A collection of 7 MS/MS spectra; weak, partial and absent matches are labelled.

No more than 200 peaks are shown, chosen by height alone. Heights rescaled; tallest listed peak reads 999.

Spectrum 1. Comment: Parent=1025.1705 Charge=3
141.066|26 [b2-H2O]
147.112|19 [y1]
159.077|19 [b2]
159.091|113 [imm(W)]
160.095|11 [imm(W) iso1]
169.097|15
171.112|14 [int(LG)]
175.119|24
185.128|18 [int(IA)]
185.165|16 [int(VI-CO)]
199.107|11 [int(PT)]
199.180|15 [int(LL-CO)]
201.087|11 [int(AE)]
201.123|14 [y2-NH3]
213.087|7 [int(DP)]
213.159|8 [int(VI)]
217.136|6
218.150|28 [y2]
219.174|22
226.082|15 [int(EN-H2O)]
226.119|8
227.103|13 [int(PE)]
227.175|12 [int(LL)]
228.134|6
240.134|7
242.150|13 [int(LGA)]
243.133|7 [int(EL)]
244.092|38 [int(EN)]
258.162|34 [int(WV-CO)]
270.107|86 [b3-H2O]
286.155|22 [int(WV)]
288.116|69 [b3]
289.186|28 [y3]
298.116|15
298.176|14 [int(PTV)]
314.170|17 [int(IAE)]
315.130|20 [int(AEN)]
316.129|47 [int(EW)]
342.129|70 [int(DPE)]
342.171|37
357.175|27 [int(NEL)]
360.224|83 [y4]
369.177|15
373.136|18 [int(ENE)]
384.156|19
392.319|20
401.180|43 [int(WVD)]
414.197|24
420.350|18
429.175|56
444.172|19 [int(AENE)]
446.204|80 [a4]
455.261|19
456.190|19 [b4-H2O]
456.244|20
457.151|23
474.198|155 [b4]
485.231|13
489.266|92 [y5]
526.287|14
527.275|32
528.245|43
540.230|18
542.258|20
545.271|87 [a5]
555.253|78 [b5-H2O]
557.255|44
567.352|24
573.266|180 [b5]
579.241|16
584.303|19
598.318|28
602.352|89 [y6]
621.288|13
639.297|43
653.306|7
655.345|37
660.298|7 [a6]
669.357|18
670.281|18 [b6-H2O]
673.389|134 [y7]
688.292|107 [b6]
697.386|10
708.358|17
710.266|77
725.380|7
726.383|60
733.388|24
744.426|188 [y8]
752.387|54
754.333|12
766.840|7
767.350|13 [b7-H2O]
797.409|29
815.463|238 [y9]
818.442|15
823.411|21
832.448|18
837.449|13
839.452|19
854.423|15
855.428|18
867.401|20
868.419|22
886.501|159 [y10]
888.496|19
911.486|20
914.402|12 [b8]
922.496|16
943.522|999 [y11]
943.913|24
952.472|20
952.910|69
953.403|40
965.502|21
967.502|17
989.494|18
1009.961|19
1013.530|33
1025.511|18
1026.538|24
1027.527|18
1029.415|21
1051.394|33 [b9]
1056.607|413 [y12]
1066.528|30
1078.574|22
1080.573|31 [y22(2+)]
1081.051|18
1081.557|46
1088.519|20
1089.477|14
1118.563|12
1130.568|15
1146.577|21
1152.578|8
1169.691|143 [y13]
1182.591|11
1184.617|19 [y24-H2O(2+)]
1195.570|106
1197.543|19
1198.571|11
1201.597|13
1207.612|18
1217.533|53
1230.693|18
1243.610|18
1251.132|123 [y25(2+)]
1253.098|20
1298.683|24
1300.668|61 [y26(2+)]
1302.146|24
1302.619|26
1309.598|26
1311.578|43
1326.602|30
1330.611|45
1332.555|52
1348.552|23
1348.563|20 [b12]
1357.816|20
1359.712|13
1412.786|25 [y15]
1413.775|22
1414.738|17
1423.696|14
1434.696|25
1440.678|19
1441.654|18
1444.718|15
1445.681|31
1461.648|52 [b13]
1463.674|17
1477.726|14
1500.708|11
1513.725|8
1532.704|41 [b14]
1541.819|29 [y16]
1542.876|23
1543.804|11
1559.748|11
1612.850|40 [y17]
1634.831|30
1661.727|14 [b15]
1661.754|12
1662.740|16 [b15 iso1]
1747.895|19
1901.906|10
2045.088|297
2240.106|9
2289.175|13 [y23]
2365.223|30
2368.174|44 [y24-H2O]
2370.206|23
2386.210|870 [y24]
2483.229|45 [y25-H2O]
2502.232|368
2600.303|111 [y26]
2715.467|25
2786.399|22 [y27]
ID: GTEWVDPEDPTVIAENELLGAAAAIEAAAK + a sodium ion in place of a proton (+21.982 Da) (site open), probability 90%

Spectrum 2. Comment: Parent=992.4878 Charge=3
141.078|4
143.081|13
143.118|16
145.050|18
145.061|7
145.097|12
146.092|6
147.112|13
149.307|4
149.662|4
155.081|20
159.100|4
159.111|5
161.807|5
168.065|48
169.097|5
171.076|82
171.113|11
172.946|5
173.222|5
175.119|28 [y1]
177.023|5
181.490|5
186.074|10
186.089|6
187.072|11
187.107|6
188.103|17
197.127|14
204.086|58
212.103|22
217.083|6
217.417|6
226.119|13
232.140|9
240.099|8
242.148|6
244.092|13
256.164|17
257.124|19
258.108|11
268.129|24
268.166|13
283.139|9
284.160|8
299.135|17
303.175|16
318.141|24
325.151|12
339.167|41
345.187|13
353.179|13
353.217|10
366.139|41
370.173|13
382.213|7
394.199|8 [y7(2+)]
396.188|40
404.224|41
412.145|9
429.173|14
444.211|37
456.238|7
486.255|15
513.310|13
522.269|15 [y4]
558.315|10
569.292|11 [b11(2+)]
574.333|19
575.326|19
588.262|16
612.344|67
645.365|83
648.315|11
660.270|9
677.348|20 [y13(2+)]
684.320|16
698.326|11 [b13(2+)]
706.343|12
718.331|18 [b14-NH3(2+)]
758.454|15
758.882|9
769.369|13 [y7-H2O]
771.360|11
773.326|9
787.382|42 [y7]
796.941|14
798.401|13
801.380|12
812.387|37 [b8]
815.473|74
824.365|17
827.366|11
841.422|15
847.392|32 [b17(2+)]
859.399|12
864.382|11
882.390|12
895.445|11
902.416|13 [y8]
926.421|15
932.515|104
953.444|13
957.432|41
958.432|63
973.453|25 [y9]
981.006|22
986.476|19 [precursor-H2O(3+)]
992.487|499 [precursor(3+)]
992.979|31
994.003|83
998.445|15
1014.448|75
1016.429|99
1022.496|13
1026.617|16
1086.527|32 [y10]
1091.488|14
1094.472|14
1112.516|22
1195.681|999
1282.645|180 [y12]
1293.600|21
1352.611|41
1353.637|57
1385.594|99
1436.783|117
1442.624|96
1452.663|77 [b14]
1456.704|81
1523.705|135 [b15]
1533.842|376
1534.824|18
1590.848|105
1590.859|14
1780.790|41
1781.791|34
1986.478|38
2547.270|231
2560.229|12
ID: RPETPSSGPLDEEGAVAPVLAN(+0.98)GHAPYSR, probability 90%

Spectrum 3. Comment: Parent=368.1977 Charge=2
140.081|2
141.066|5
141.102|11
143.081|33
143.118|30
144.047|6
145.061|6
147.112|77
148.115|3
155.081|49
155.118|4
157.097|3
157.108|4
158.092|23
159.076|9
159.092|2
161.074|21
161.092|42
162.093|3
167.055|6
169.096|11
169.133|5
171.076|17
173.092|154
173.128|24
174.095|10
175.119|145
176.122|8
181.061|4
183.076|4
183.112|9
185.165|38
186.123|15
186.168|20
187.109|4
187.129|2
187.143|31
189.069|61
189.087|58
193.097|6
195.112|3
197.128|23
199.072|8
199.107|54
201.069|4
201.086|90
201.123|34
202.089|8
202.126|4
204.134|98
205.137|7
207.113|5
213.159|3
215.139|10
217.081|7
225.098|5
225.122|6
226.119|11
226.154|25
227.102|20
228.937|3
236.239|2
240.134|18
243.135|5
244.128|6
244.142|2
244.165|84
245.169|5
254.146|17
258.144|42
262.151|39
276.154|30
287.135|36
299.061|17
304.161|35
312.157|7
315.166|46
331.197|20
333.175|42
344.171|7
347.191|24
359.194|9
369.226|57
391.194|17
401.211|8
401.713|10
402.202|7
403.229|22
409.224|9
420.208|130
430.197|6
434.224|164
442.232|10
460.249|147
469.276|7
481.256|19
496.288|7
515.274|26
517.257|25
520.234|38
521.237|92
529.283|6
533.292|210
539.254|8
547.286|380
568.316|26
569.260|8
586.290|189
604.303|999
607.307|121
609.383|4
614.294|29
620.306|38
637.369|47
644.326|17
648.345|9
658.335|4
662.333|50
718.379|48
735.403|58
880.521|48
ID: no confident match

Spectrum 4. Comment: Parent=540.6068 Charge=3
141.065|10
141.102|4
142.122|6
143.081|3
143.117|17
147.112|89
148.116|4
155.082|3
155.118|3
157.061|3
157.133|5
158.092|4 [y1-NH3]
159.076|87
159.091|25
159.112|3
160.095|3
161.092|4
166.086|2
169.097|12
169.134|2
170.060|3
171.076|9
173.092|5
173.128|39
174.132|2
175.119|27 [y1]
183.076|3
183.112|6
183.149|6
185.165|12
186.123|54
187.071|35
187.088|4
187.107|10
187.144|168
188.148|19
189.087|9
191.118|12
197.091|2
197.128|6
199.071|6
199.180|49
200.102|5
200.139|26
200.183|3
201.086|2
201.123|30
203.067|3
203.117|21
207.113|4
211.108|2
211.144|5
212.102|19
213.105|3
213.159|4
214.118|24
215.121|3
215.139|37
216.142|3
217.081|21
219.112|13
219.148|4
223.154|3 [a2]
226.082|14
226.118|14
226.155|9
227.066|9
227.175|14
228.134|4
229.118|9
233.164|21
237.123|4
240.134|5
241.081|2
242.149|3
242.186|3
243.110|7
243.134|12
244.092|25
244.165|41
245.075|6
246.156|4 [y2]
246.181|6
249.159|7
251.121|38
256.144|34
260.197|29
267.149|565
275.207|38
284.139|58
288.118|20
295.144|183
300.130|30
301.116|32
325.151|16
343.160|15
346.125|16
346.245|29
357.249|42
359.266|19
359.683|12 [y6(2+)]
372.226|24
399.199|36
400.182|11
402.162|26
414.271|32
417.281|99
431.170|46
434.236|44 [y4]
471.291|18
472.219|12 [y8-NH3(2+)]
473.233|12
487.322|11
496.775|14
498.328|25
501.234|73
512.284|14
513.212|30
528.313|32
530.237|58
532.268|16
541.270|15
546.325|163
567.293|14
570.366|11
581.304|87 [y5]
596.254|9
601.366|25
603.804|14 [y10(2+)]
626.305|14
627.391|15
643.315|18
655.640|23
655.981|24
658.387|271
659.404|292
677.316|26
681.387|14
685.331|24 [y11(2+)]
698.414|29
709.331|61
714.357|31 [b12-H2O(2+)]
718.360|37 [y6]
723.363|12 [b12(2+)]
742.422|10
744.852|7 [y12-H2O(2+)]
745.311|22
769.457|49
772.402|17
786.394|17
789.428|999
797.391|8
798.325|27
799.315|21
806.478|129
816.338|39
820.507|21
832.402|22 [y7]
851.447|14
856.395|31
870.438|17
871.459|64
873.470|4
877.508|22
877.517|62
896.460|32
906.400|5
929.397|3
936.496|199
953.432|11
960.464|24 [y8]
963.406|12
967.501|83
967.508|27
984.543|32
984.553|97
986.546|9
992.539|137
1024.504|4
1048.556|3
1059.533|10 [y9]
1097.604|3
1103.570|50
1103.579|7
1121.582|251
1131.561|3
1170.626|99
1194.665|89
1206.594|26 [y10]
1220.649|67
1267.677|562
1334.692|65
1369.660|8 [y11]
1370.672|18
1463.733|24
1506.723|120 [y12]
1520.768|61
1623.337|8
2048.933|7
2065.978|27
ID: LHYFVQNHFTSAR, probability 90%

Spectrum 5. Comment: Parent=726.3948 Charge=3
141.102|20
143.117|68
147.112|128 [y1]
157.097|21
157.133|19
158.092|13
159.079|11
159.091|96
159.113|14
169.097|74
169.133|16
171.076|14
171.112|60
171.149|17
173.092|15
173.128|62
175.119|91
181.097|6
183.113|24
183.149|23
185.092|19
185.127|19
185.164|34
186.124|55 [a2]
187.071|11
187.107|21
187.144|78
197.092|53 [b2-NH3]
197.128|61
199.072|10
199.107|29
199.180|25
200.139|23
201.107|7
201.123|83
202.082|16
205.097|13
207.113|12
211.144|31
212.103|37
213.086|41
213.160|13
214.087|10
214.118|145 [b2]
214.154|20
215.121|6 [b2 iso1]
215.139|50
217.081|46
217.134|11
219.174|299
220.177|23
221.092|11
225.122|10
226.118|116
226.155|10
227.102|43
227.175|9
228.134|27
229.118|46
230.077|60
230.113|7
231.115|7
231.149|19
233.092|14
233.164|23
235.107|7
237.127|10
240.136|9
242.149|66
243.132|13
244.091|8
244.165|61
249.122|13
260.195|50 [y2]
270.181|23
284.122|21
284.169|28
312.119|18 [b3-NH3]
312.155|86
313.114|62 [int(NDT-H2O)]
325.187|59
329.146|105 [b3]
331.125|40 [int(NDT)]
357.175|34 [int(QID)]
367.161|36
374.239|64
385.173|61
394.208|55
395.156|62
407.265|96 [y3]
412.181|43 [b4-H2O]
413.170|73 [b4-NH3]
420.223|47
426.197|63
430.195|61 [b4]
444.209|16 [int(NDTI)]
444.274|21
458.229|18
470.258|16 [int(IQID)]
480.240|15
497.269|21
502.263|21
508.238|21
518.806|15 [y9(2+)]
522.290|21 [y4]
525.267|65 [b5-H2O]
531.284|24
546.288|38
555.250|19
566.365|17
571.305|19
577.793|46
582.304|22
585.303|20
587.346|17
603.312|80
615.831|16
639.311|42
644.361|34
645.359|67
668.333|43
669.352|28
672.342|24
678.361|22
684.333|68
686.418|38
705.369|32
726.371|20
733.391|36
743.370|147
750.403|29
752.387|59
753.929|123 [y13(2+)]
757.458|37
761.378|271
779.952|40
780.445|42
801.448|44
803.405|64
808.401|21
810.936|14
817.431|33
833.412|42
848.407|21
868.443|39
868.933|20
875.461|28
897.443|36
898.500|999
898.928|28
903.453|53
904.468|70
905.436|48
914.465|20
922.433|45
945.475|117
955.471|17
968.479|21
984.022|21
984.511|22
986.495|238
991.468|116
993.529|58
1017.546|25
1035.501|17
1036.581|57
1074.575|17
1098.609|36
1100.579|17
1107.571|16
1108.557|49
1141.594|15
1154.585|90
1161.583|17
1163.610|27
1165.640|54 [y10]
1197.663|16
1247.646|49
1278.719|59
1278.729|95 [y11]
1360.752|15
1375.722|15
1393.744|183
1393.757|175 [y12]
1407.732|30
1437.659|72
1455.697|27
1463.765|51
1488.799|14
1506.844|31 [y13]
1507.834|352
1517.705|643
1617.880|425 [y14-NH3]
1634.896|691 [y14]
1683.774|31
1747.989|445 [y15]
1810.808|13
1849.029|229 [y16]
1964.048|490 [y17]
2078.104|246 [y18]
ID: VNDTIQIDLETGK(+14.02)ITDFIK, probability 65% or VNDTIQIDLE(+14.02)TGKITDFIK, probability 15% or VNDTIQIDLETGKITD(+14.02)FIK, probability 10%

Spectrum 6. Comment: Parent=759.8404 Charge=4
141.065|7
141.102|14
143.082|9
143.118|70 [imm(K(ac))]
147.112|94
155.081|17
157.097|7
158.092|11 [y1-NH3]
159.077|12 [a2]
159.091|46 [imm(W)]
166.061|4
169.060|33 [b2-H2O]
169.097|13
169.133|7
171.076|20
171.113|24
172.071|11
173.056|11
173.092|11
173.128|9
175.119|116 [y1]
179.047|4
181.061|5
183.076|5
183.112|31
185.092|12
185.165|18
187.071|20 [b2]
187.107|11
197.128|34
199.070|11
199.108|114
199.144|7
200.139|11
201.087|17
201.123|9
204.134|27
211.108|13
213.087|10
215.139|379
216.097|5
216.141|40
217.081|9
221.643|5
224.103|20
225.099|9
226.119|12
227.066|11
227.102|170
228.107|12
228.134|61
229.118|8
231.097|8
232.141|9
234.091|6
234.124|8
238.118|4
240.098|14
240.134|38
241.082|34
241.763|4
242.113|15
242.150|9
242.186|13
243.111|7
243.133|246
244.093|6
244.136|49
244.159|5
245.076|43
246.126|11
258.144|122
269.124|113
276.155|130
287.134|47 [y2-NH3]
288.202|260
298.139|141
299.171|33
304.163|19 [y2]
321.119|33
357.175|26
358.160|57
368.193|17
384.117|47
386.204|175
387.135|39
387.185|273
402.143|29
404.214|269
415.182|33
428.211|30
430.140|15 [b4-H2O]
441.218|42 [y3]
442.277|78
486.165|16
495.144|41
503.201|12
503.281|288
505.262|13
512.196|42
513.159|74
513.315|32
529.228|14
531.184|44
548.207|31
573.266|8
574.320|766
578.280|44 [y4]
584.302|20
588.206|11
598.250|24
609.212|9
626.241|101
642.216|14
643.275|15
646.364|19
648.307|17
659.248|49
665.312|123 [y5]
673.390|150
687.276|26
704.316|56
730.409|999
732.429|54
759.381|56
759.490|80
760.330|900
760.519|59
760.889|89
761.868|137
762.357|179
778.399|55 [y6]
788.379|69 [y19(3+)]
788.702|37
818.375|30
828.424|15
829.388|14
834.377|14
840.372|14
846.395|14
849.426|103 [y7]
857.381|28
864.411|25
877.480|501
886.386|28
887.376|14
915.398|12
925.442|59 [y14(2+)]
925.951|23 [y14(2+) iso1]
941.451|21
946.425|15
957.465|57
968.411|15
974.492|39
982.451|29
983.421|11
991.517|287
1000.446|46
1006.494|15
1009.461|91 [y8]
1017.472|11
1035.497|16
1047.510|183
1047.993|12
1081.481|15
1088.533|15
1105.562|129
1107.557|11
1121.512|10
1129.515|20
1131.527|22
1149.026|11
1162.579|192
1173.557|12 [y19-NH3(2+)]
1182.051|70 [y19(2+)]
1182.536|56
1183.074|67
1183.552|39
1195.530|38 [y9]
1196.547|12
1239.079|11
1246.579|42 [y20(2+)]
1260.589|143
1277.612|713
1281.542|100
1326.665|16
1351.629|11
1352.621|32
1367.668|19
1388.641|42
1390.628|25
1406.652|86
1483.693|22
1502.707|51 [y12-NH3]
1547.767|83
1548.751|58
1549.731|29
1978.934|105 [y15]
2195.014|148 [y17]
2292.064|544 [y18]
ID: EGTC(+57.02)PEAPTDEC(+57.02)K(+42.01)PVKWC(+57.02)ALSHHER, probability 65% or EGTC(+57.02)PEAPTDEC(+57.02)KPVK(+42.01)WC(+57.02)ALSHHER, probability 20%

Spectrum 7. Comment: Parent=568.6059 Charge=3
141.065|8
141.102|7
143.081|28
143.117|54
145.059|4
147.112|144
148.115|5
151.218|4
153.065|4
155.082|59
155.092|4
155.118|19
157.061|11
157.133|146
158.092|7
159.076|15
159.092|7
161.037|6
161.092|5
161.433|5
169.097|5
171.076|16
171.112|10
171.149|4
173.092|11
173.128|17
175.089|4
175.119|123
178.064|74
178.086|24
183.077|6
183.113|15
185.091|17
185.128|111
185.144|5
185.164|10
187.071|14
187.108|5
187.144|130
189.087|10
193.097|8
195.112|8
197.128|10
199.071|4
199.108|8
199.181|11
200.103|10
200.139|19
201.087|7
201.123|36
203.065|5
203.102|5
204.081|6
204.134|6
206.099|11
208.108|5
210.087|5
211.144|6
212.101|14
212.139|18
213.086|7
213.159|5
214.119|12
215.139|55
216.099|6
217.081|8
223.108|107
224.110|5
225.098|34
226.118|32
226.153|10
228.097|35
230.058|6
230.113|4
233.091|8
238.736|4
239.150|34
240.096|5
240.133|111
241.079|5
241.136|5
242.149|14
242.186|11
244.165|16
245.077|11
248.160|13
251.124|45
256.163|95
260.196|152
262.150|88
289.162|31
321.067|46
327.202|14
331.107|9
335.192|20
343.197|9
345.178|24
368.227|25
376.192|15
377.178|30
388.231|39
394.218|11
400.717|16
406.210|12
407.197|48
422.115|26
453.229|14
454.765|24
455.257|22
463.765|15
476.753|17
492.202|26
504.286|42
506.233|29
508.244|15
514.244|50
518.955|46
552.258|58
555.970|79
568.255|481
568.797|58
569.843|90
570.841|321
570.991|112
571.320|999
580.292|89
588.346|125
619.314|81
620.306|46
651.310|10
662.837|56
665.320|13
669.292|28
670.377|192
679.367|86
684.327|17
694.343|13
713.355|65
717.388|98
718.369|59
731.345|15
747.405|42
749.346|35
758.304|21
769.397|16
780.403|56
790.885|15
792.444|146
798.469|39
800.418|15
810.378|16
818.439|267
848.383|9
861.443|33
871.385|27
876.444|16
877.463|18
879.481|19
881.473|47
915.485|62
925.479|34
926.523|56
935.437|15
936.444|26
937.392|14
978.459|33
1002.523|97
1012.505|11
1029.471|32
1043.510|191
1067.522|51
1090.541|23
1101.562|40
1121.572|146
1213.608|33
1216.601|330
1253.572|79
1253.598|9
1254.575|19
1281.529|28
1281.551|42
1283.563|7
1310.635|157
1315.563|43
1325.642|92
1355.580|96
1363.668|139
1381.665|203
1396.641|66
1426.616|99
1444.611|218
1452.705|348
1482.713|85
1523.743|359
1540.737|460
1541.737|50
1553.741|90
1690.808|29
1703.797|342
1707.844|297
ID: unknown

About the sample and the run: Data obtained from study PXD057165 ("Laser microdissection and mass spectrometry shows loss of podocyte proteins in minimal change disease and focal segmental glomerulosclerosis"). The sample was taken from Homo sapiens. Conditions of this sample: material: kidney glomeruli (laser-microdissected, FFPE biopsy); clinical group: membranous nephropathy. Digestion: trypsin. Instrument: Q Exactive.